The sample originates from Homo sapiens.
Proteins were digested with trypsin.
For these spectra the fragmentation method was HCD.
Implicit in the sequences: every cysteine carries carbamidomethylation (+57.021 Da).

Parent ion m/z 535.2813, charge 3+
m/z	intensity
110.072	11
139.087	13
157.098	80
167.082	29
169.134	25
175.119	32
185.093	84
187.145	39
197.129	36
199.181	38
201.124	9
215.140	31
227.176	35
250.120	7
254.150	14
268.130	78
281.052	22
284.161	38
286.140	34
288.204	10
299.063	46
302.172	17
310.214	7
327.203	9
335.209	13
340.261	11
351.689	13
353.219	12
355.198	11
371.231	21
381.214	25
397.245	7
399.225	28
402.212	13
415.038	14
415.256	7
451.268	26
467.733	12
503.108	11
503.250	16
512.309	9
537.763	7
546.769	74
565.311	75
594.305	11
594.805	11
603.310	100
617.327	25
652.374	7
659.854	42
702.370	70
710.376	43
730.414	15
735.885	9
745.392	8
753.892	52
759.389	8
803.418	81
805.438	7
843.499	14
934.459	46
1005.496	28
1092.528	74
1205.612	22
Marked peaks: 175.119: y(1) +R | 288.204: y(2) +L | 451.268: y(3) +Y | 565.311: y(4) +N | 702.370: y(5) +H | 351.689: y(5)++ | 803.418: y(6) +T | 402.212: y(6)++ | 934.459: y(7) +M | 467.733: y(7)++ | 1005.496: y(8) +A | 503.250: y(8)++ | 1092.528: y(9) +S | 546.769: y(9)++ | 1205.612: y(10) +I | 603.310: y(10)++ | 659.854: y(11)++ +I | 710.376: y(12)++ +T | 753.892: y(13)++ +S | 185.093: b(2) +PS | 286.140: b(3) +T | 399.225: b(4) +I | 512.309: b(5) +I | 537.763: y(9)-H2O++ | 594.305: y(10)-H2O++ | 167.082: b(2)-H2O | 268.130: b(3)-H2O | 381.214: b(4)-H2O | 652.374: b(7)-H2O | 157.098: a(2) | 371.231: a(4) | 187.145: TI-CO internal | 197.129: TI-H2O internal | 199.181: II-CO internal | 201.124: IS internal | 215.140: TI internal | 227.176: II internal | 284.161: STI-H2O internal | 302.172: STI internal | 415.256: STII internal | 110.072: H immonium | 594.805: y(10)-H2O++ isotope
Likeliest peptide: PSTIISAMTHNYLR
Match confidence: very strong, 99%
Modifications: none
Monoisotopic mass: 1602.8188 Da
Intensity explained: 83%
Protein: Inactive polypeptide N-acetylgalactosaminyltransferase-like protein 5 (GALNTL5, Q7Z4T8)
Protein positions: 369-382
Taxon: Homo sapiens
Neutral mass: 1602.822 Da
Order taken from the database: none